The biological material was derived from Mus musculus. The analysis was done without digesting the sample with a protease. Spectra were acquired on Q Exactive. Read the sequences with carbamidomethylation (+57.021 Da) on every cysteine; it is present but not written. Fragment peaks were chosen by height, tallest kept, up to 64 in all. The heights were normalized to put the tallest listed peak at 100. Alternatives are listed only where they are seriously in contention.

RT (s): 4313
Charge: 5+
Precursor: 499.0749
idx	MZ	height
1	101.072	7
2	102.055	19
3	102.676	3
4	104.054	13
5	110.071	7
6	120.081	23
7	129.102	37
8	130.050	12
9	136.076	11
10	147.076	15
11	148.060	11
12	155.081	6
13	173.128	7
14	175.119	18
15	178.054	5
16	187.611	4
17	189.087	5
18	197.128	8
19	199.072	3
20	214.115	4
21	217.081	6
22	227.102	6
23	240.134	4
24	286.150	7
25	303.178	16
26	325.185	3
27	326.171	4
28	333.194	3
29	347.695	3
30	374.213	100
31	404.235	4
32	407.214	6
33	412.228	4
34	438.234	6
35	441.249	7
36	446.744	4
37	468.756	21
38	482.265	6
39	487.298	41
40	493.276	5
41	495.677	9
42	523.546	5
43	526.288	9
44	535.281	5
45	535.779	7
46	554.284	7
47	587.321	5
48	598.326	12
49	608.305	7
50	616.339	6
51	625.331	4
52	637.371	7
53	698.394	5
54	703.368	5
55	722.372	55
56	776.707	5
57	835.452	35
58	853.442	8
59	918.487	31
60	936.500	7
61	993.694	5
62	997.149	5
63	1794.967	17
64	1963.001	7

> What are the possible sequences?
(+42.01)-AHRFPALTPEQKKELSEIAQR - firm, 99%

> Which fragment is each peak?
175.119 (y1), 303.178 (y2), 374.213 (y3), 187.611 (y3^2), 487.298 (y4), 616.339 (y5), 703.368 (y6), 407.214 (b3), 554.284 (b4), 326.171 (b5^2), 722.372 (b6), 835.452 (b7), 936.500 (b8), 468.756 (b8^2), 286.150 (y2-17), 598.326 (y5-18), 918.487 (b8-18), 526.288 (a4), 189.087 (int. SE-28), 199.072 (int. SE-18), 217.081 (int. SE), 227.102 (int. PE), 101.072 (immonium Q), 102.055 (immonium E), 110.071 (immonium H), 120.081 (immonium F)

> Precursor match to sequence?
Compared with the calculated m/z (499.0741), the error amounts to +1.5 ppm.

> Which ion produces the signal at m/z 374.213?
Peak at m/z 374.213, assigned y3: the last 3 residues (AQR), charge 1+.

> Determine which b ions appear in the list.
b3, b4, b5, b6, b7 and b8.